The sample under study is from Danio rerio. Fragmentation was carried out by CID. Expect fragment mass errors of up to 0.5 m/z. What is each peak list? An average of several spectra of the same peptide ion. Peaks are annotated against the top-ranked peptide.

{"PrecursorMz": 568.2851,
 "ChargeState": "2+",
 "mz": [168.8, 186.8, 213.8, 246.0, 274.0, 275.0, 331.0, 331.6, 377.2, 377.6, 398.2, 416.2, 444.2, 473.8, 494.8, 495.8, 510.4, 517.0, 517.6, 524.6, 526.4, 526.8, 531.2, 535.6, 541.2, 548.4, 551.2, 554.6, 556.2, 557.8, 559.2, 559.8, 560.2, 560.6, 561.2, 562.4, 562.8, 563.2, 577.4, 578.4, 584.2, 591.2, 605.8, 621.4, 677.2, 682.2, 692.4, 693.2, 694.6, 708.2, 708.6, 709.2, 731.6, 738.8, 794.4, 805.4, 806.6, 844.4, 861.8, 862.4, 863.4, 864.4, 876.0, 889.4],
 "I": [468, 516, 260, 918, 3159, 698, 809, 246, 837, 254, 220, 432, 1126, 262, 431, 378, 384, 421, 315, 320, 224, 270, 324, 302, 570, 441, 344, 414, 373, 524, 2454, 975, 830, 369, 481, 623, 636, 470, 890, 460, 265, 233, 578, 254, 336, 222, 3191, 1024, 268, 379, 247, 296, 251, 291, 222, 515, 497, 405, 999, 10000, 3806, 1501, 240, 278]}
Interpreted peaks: {"377.2": "y3 +TEK", "577.4": "y5 +SL", "692.4": "y6 +D", "805.4": "y7 +L", "862.4": "y8 +G", "274.0": "b2 +SW", "331.0": "b3 +G", "444.2": "b4 +L", "559.2": "b5 +D", "844.4": "y8-H2O", "541.2": "b5-H2O", "246.0": "a2", "416.2": "a4", "531.2": "a5", "863.4": "y8+i"}
Interpretation: SWGLDSLTEK - secure, 99%
Modified residues: none
Molecular formula: C50H78N12O18
Matched intensity: 58%
Stretches of unproven order: S1-W2, S6-L7, T8-K10